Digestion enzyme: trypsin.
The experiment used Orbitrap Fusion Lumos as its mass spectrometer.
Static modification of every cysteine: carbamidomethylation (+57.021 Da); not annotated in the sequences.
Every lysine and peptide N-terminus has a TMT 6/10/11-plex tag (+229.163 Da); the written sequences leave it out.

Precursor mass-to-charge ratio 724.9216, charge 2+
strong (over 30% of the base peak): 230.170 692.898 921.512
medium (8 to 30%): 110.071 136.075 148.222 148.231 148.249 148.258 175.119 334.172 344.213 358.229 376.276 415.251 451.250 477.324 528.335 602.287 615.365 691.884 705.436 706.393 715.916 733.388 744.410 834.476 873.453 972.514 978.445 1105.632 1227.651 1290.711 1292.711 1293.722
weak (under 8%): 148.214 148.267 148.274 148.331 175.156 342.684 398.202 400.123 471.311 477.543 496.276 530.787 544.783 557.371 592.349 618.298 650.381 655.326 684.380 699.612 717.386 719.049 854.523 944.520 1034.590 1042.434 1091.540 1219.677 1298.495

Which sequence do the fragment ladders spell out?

The precursor sits at m/z 724.9216 with charge 2+, so the neutral mass is 1447.829 Da.

y series, read from the C-terminus, starting from water plus a proton (19.018):
y1 376.276: +357.258 = K(+229.16)
y2 477.324: +101.048 = T
y4 705.436: +228.112 = possibly D + L/I, or E + V, or M + P
y5 834.476: +129.040 = E
y6 921.512: +87.036 = S
y7 1034.590: +113.078 = L/I
y8 1105.632: +71.042 = A
Spacing between the final y ion and MH+: 343.20 = N with the terminal +229.16

b ions: N-terminus first, starting mass one proton (1.007):
b1 344.213: +343.206 = N with the terminal +229.16
b2 415.251: +71.038 = A
b3 528.335: +113.084 = L/I
b4 615.365: +87.030 = S
b5 744.410: +129.045 = E
b6 873.453: +129.043 = E
b7 972.514: +99.061 = V
Step from the final b ion to the whole peptide (MH+ - H2O): 458.31 = possibly K(+229.16) + T

The spectrum matches NALSEEVTK, whose calculated mass is 1447.829 Da. Caveat: nothing in these steps tells L from I.

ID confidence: high, 99%
Explained peaks: tag ion (230.170), y6 (921.512), y1 (376.276), b6 (873.453), b1 (344.213), b2 (415.251), b3 (528.335), y2 (477.324), precursor-H2O 2+ (715.916), y8 (1105.632), y5 (834.476), b7 (972.514), b5 (744.410), y4 (705.436), b4 (615.365), y7 (1034.590), a7 (944.520)